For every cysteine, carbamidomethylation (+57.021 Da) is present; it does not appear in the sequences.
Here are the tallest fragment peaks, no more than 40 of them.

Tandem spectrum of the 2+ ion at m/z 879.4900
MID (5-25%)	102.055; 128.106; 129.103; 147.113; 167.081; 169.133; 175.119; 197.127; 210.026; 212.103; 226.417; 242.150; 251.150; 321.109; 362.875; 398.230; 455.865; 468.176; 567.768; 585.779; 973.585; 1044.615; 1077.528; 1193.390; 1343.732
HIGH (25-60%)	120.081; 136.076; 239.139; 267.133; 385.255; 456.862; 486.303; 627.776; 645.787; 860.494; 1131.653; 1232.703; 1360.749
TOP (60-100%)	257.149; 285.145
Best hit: [+42.0106]-ELIQTSALNFLTPLR
Estimated confidence: confident
Modified residues: acetylation on the N-terminus | Calculated monoisotopic mass: 1756.9723 Da | Error: -3.9 ppm | Bond coverage: 10 of 14 | Protein match: Endophilin-B1 (SH3GLB1, Q9Y371) | Location: 134-148 | Taxon: Homo sapiens | Measured neutral mass: 1756.965 Da
Peak assignments: 102.055 = immonium E, 120.081 = immonium F, 175.119 = y1, 242.150 = internal IQ, 257.149 = a2, 267.133 = b2-H2O, 285.145 = b2, 385.255 = y3, 398.230 = b3, 486.303 = y4, 860.494 = y7, 973.585 = y8, 1044.615 = y9, 1131.653 = y10, 1232.703 = y11, 1343.732 = y12-NH3, 1360.749 = y12

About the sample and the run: Material from Homo sapiens was analysed. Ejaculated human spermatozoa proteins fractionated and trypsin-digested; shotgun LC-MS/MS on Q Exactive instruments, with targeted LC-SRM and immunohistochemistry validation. The sample: material: ejaculated spermatozoa. Protease for the digest: trypsin. The method of fragmentation was HCD.